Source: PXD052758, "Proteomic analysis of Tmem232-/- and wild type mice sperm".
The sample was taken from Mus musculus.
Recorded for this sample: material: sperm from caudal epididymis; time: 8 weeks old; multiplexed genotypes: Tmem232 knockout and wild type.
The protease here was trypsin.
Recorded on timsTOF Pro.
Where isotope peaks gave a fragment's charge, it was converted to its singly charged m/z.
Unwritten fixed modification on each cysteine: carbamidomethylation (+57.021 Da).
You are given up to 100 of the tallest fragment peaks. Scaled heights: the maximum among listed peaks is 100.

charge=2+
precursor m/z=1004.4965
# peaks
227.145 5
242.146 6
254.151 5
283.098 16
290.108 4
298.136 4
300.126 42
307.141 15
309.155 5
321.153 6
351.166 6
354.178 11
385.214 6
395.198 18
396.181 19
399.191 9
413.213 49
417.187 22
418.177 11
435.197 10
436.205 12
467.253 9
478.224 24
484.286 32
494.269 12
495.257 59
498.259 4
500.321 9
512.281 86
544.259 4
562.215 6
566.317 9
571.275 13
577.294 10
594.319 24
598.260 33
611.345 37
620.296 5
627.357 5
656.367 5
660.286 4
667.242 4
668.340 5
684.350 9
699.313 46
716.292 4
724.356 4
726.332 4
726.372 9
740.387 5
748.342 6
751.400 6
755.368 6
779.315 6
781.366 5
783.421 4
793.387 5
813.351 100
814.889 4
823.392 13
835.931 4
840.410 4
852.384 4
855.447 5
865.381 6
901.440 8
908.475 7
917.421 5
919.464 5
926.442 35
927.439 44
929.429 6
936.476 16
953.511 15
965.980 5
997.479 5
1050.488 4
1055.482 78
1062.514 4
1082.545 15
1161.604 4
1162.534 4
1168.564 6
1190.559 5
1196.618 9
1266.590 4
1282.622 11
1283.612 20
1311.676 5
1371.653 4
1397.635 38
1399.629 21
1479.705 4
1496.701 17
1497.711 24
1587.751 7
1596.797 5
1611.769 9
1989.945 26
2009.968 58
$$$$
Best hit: NGQLVVDNLEINTYQCK 99%
Modifications: only the fixed ones
Elemental formula: C85H138N24O30S
Monoisotopic mass: 2006.9731 Da
Error: +2.6 ppm
Cleavages seen: 13 of 16
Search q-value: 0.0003
Measured neutral mass: 2006.978 Da
Identified fragments: 300.126 b3; 307.141 y2; 395.198 b4-H2O; 396.181 b4-NH3; 413.213 b4; 418.177 y3-NH3; 435.197 y3; 484.286 a5; 494.269 b5-H2O; 495.257 b5-NH3; 512.281 b5; 594.319 b6-NH3; 598.260 y4; 611.345 b6; 699.313 y5; 726.372 b7; 813.351 y6; 823.392 b8-NH3; 840.410 b8; 926.442 y7; 936.476 b9-NH3; 953.511 b9; 1055.482 y8; 1082.545 b10; 1168.564 y9; 1282.622 y10; 1397.635 y11; 1479.705 y12-NH3; 1496.701 y12; 1497.711 y12 iso1